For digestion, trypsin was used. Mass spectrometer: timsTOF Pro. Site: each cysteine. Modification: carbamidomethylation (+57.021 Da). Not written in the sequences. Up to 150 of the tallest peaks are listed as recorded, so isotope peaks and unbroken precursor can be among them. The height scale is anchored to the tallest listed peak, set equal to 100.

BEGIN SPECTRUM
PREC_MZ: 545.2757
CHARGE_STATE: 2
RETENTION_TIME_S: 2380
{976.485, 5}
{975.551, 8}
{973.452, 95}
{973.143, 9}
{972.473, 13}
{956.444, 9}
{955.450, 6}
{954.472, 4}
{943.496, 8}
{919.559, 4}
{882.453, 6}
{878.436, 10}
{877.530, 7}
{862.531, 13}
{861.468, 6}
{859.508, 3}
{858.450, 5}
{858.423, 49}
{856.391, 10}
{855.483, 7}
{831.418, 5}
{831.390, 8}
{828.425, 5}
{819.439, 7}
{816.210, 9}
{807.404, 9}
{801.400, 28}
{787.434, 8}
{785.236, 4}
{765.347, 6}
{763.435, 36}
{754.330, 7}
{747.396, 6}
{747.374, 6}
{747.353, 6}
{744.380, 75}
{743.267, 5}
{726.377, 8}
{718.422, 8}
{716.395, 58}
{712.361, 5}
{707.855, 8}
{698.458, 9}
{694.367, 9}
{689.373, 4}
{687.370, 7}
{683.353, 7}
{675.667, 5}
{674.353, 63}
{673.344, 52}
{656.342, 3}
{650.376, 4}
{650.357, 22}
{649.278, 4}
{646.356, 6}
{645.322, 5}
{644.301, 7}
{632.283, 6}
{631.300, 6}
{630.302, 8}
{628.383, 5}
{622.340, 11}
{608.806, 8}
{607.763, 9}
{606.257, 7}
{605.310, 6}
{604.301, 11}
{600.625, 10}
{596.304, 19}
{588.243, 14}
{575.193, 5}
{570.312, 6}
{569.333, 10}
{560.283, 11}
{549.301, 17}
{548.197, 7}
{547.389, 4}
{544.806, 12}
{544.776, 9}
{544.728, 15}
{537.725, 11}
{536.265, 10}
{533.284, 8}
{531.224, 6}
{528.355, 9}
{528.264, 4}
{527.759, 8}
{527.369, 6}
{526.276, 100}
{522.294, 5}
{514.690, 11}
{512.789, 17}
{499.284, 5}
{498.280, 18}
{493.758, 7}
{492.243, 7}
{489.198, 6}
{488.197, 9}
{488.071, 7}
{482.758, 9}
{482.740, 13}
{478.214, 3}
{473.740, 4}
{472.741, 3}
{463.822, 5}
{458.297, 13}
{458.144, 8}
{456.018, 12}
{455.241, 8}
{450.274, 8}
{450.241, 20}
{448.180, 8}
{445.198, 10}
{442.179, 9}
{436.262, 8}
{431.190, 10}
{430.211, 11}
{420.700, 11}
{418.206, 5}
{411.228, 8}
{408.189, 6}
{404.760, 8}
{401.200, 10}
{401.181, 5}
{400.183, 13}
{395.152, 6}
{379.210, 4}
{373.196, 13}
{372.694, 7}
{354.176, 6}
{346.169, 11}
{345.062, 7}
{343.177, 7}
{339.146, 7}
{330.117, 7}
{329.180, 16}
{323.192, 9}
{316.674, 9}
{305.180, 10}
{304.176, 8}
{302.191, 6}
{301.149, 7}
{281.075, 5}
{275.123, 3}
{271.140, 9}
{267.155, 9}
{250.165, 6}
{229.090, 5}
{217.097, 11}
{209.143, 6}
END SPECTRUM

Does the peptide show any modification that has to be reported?
No reportable modification.

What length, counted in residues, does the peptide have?
Length: 11 residues.

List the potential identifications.
- HALGFFAGGNV (99%)

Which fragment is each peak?
y4	346.169
b4	379.210
b5	526.276
b6	673.344
b7	744.380
b7++	372.694
b8	801.400
b8++	401.200
b9	858.423
b10	972.473
y3-H2O	271.140
y5-NH3	400.183
b3-H2O	304.176
b7-H2O	726.377
a5	498.280
prec-H2O++	536.265
a5 isotope	499.284

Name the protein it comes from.
Beta-barrel porin type 2 (CCNA_00162, A0A0H3C3X1), residues 100 to 110.

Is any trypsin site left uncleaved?
The peptide contains none.

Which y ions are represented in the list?
y4.

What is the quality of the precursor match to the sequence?
The calculated value is m/z 545.2774, and the resulting error is -3.2 ppm.